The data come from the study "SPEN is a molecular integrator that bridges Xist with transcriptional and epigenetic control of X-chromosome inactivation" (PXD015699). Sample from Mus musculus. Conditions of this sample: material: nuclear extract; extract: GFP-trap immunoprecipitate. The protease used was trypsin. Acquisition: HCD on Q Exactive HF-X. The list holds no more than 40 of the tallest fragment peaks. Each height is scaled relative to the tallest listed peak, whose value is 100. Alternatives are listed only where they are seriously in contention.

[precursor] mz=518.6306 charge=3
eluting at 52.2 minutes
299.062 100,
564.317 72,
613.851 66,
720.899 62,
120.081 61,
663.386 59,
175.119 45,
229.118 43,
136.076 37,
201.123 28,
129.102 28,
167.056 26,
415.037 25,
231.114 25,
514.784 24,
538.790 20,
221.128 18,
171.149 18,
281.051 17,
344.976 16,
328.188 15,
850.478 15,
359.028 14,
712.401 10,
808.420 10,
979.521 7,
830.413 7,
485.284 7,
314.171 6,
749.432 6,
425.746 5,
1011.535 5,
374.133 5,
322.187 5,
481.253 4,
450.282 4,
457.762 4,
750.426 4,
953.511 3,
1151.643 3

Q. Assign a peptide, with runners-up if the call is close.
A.
#1 IDVVVNNAGILRDR, probability 99%

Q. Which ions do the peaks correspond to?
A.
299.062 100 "unassigned",
564.317 72 "y10++",
613.851 66 "y11++",
720.899 62 "y13++",
120.081 61 "unassigned",
663.386 59 "y12++",
175.119 45 "y1",
229.118 43 "b2",
136.076 37 "unassigned",
201.123 28 "a2",
129.102 28 "unassigned",
167.056 26 "unassigned",
415.037 25 "unassigned",
231.114 25 "unassigned",
514.784 24 "y9++",
538.790 20 "unassigned",
221.128 18 "unassigned",
171.149 18 "unassigned",
281.051 17 "unassigned",
344.976 16 "unassigned",
328.188 15 "b3",
850.478 15 "unassigned",
359.028 14 "unassigned",
712.401 10 "unassigned",
808.420 10 "b8-NH3",
979.521 7 "unassigned",
830.413 7 "unassigned",
485.284 7 "unassigned",
314.171 6 "internal-DVV",
749.432 6 "unassigned",
425.746 5 "unassigned",
1011.535 5 "y9-NH3",
374.133 5 "unassigned",
322.187 5 "unassigned",
481.253 4 "unassigned",
450.282 4 "unassigned",
457.762 4 "y8++",
750.426 4 "unassigned",
953.511 3 "unassigned",
1151.643 3 "unassigned"

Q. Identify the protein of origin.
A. Peroxisomal multifunctional enzyme type 2 (Hsd17b4, P51660), residues 93 to 106.